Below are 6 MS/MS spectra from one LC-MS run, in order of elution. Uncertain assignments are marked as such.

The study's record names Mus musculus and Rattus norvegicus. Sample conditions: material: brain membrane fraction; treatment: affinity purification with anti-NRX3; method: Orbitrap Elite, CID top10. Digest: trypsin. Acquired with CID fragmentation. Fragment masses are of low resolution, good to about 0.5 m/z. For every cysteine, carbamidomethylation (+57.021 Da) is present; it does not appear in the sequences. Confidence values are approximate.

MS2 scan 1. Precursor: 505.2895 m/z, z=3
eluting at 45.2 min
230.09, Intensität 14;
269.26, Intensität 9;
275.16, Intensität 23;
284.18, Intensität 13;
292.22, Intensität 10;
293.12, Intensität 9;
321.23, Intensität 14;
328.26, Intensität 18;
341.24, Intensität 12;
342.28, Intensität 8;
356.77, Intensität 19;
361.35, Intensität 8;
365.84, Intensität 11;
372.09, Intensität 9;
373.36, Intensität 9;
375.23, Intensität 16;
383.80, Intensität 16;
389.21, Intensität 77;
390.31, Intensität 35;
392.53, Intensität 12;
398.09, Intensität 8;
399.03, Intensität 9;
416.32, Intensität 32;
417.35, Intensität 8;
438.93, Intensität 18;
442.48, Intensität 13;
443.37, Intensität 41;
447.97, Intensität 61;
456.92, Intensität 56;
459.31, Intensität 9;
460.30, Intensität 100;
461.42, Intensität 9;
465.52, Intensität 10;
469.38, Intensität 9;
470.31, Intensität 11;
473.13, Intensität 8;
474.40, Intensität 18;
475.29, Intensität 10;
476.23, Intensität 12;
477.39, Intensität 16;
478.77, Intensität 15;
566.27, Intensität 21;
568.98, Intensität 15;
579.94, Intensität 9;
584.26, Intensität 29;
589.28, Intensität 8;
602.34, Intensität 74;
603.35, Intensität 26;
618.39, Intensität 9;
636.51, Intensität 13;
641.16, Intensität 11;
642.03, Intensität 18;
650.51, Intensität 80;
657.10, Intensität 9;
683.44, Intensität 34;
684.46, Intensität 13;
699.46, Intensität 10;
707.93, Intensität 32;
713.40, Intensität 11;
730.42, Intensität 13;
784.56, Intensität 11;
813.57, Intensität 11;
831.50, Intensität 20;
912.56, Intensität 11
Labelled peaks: no ion series assigned
Peptide: not identified
Neutral mass: 1512.847 Da

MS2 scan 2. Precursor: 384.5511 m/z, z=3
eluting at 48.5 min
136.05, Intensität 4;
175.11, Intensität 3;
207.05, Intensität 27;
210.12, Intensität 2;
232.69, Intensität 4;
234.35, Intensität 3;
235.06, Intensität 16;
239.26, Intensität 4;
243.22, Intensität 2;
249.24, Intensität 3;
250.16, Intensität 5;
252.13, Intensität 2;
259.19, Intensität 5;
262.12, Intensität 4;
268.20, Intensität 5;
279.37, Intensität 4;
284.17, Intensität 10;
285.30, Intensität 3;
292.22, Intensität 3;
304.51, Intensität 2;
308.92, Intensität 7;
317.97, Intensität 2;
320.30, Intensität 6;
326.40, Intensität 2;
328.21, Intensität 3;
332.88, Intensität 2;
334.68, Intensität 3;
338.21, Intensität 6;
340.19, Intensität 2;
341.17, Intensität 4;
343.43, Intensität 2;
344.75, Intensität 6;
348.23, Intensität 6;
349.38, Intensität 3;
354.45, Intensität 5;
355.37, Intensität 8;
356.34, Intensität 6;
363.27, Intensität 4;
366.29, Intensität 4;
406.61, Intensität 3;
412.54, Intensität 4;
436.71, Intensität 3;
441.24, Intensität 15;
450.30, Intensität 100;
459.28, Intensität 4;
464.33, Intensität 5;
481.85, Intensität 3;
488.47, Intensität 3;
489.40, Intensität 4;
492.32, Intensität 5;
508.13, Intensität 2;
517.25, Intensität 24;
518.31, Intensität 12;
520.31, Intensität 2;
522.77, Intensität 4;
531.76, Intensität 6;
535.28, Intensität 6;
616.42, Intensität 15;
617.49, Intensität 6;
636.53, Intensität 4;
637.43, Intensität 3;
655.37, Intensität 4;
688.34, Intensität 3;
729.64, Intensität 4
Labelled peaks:
175.11 → y1 +R
262.12 → y2 +S
363.27 → y3 +T
464.33 → y4 +T
535.28 → y5 +A
235.06 → b2 +AY
292.22 → b3 +G
688.34 → b7
517.25 → y5-H2O
616.42 → y6-H2O
450.30 → y9-H2O(2+)
207.05 → a2
136.05 → immonium Y
Peptide: AYGLLVATTSR
Conf.: secure, 99%
Modifications: none; Neutral mass: 1150.631 Da; Residues the ladder does not order: A1-Y2, L4-V6

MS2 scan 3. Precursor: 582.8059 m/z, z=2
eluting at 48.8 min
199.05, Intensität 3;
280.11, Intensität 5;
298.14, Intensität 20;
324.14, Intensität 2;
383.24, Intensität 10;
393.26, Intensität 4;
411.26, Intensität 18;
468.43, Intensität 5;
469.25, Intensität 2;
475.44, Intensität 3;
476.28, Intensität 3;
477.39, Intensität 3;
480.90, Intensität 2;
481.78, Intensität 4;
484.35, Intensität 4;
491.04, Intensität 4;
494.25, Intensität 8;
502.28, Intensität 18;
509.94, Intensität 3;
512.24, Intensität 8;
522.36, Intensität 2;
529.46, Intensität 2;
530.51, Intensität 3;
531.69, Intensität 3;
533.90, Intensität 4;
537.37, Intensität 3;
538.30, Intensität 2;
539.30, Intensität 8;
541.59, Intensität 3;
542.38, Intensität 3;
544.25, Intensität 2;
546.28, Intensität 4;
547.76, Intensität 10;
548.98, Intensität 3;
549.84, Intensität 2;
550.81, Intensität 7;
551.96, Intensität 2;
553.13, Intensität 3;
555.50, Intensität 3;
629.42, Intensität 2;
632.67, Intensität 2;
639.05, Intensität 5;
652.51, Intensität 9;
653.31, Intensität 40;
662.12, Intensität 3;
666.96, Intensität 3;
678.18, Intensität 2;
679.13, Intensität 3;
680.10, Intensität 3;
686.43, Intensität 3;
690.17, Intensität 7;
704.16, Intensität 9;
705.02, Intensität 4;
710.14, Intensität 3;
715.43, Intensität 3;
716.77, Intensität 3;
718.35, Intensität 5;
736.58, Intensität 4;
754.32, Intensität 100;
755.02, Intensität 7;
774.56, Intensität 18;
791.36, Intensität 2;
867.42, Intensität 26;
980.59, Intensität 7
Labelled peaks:
469.25 → y3 +M(+15.99)FR
653.31 → y5 +SP
754.32 → y6 +T
867.42 → y7 +I
980.59 → y8 +L
539.30 → y9(2+) +P
298.14 → b3 +SPL
411.26 → b4 +I
512.24 → b5 +T
280.11 → b3-H2O
393.26 → b4-H2O
494.25 → b5-H2O
383.24 → a4
Peptide: SPLITSPM(+15.99)FR
Conf.: secure, 99%
Modifications: oxidation on M8; Neutral mass: 1163.597 Da; Residues the ladder does not order: S6-P7, M8-R10

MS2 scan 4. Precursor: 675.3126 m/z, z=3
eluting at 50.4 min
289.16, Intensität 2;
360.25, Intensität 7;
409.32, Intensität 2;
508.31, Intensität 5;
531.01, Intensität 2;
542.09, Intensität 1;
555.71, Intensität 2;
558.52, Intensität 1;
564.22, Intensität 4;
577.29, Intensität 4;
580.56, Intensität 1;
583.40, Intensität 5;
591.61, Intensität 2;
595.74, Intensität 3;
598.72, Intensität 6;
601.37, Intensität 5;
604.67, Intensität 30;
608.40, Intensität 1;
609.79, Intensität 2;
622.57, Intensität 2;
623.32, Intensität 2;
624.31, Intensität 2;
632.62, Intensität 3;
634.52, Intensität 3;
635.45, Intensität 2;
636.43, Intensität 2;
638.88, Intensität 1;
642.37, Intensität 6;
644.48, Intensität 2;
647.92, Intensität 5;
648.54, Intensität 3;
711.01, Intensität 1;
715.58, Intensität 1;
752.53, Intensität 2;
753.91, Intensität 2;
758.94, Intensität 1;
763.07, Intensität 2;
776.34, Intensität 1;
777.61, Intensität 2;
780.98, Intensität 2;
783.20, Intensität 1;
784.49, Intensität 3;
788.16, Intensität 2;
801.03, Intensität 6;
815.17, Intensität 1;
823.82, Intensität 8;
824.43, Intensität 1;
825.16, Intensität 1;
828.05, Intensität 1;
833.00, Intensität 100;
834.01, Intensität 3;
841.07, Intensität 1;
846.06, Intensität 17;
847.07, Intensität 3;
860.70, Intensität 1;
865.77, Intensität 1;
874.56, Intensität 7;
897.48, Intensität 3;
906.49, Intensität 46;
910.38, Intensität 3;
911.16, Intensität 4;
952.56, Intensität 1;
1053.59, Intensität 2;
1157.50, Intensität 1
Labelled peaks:
508.31 → y4
623.32 → y5 +D
752.53 → y6 +E
595.74 → y10(2+)
784.49 → y13(2+) +M(+15.99)VM
833.00 → y14(2+) +P
906.49 → y15(2+) +M(+15.99)
604.67 → y15(3+)
360.25 → b3 +VIM(+15.99)
601.37 → b10(2+)
897.48 → y15-H2O(2+)
Peptide: VIM(+15.99)PM(+15.99)VMHTEAEDVSFR
Conf.: favoured, 75%
Other contenders: VIM(+15.99)PMVM(+15.99)HTEAEDVSFR (outside chance, 20%)
The fragments leave the site open.
Neutral mass: 2022.916 Da

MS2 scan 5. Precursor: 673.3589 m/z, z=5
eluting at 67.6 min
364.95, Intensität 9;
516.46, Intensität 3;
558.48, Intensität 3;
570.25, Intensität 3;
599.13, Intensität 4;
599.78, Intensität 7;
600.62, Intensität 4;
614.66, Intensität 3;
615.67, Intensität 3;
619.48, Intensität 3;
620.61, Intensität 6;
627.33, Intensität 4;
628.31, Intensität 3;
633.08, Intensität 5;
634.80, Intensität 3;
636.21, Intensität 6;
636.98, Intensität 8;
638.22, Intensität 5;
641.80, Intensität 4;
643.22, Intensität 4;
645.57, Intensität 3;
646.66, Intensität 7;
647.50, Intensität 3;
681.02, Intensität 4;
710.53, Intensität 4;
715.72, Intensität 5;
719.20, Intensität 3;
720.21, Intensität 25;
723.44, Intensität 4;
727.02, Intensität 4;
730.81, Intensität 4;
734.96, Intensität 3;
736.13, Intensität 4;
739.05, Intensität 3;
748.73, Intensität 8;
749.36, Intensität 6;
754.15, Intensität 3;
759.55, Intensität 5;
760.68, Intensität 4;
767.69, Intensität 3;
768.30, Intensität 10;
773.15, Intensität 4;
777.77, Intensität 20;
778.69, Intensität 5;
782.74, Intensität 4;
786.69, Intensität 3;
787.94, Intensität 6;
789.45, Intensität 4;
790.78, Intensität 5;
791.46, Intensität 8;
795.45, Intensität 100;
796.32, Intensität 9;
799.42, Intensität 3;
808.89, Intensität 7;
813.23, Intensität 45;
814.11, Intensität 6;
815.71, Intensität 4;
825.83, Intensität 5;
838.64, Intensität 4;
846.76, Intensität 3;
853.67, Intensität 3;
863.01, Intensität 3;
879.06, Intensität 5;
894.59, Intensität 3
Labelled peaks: no ion series assigned
Peptide: not identified
Neutral mass: 3361.758 Da

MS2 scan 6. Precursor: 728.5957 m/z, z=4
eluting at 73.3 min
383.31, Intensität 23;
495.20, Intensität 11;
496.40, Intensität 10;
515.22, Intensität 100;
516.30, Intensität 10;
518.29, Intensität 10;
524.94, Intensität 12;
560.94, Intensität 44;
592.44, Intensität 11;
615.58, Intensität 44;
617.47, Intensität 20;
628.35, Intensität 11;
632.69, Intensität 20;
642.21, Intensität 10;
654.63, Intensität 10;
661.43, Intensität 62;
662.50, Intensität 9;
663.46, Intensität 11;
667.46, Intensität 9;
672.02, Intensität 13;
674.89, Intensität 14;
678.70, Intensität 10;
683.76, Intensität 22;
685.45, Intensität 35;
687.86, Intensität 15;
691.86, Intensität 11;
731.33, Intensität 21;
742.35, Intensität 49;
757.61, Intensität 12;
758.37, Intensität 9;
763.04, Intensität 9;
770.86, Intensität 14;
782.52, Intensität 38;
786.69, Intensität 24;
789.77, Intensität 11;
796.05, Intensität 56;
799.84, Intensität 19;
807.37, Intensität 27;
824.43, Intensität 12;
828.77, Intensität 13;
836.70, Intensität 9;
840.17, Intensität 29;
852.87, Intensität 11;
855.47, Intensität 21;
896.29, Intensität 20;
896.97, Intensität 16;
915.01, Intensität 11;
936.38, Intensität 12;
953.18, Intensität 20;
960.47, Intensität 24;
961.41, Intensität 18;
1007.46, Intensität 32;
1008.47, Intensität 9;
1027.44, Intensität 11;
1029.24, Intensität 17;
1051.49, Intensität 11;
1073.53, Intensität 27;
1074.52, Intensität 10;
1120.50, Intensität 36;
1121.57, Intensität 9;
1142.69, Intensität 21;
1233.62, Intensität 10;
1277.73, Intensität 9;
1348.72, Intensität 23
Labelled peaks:
515.22 → y4
628.35 → y5 +L
685.45 → y6 +G
742.35 → y7 +G
855.47 → y8 +L
661.43 → y12(2+)
782.52 → y14(2+) +LE
840.17 → y15(2+) +D
953.18 → y17(2+) +IL
518.29 → b5
1007.46 → b10
1120.50 → b11 +I
560.94 → b11(2+)
1233.62 → b12 +L
674.89 → b13(2+) +D
731.33 → b14(2+) +L
796.05 → b15(2+) +E
824.43 → b16(2+) +G
1029.24 → b19(2+) +DMY
1142.69 → b22(2+) +LGG
516.30 → y4+i
1008.47 → b10+i
1121.57 → b11+i
Peptide: TPFTASGESEILDLEGDMYLGGLPENR
Conf.: secure, 99%
Modifications: none; Neutral mass: 2910.354 Da; Residues the ladder does not order: T1-A5, S6-E10, D17-Y19, P24-R27